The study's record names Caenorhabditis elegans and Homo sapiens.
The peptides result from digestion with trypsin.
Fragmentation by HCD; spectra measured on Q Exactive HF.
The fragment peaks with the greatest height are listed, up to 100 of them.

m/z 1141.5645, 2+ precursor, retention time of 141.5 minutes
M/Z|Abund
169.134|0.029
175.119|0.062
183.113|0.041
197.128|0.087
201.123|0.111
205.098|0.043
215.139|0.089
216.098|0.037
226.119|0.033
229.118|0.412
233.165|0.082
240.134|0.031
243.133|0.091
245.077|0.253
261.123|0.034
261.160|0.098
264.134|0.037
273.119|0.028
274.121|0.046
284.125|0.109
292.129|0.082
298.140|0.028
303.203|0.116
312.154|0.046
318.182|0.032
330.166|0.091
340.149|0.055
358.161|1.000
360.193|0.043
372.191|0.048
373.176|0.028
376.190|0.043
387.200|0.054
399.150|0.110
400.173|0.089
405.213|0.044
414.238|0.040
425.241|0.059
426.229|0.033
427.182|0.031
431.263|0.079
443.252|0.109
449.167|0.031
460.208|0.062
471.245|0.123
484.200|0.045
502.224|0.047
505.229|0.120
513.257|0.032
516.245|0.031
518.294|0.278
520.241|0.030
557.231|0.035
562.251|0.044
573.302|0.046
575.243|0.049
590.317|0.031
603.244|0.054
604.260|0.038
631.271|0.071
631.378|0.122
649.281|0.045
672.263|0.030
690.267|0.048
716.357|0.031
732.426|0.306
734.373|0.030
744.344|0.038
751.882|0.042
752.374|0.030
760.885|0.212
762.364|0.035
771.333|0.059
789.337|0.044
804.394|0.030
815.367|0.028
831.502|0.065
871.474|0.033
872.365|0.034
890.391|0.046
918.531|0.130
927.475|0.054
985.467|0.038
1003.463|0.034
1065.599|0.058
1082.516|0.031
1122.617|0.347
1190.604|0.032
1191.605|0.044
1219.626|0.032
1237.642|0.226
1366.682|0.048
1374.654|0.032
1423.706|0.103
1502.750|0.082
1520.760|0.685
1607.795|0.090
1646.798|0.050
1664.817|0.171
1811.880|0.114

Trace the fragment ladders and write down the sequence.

Precursor neutral mass is 2281.114 Da (m/z 1141.5645, charge state 2+).

y series, C-terminal end first, starting from the mass of water plus a proton (19.018):
y ion 303.203: +284.185 = maybe K + R; order not shown
y ion 431.263: +128.060 = Q
y ion 518.294: +87.031 = S
y ion 631.378: +113.084 = L/I
y ion 732.426: +101.048 = T
y ion 831.502: +99.076 = V
y ion 918.531: +87.029 = S
y ion 1065.599: +147.068 = F
y ion 1122.617: +57.018 = G
y ion 1237.642: +115.025 = a gap consistent with D
y ion 1366.682: +129.040 = E
y ion 1423.706: +57.024 = G
y ion 1520.760: +97.054 = P
y ion 1607.795: +87.035 = S
y ion 1664.817: +57.022 = G
y ion 1811.880: +147.063 = F
Spacing between the final y ion and MH+: 470.24 = a stretch of undetermined residues

Starting from a proton (1.007), the b series reads from the N-terminus:
b2 229.118: +228.111 = maybe D + L/I, or E + V, or M + P; order not shown
b3 358.161: +129.043 = E
b4 471.245: +113.084 = L/I
b ion 762.364: +291.119 = maybe Q + Y; order not shown

Sequence with mass gaps: [gap 228.111]ELFGSPGE[gap 115.025]GFSVTLSQ[gap 284.185]. Read L as L or I.

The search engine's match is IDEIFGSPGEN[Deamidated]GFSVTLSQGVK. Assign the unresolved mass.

228.111 Da is ID, whose residues add up to 228.111.
115.025 Da is N[Deamidated], whose residues add up to 115.027.
284.185 Da is GVK, whose residues add up to 284.185.
Peptide mass: 2281.111 Da (calculated).

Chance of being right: 0.99
Identified fragments:
| m/z | ion |
|---|---|
| 197.128 | int. TL-H2O |
| 201.123 | a2 |
| 205.098 | int. FG |
| 215.139 | int. TL |
| 216.098 | int. SQ |
| 229.118 | b2 |
| 233.165 | int. IF-CO |
| 243.133 | int. EI |
| 245.077 | int. DE |
| 261.160 | int. IF |
| 273.119 | int. SQG |
| 274.121 | int. FGS-H2O |
| 284.125 | int. PGE |
| 292.129 | int. FGS |
| 303.203 | y3 |
| 318.182 | int. IFG |
| 330.166 | a3 |
| 340.149 | b3-H2O |
| 358.161 | b3 |
| 372.191 | int. SQGV |
| 399.150 | int. PGEN[Deamidated] |
| 405.213 | int. IFGS |
| 414.238 | y4-NH3 |
| 431.263 | y4 |
| 443.252 | a4 |
| 449.167 | int. EN[Deamidated]GF |
| 471.245 | b4 |
| 505.229 | int. DEIF |
| 518.294 | y5 |
| 603.244 | int. PGEN[Deamidated]GF |
| 631.378 | y6 |
| 732.426 | y7 |
| 734.373 | a7 |
| 751.882 | y15-H2O^2 |
| 752.374 | y15-NH3^2 |
| 760.885 | y15^2 |
| 762.364 | b7 |
| 804.394 | y16^2 |
| 831.502 | y8 |
| 918.531 | y9 |
| 1065.599 | y10 |
| 1122.617 | y11 |
| 1219.626 | y12-H2O |
| 1237.642 | y12 |
| 1366.682 | y13 |
| 1423.706 | y14 |
| 1502.750 | y15-H2O |
| 1520.760 | y15 |
| 1607.795 | y16 |
| 1646.798 | y17-H2O |
| 1664.817 | y17 |
| 1811.880 | y18 |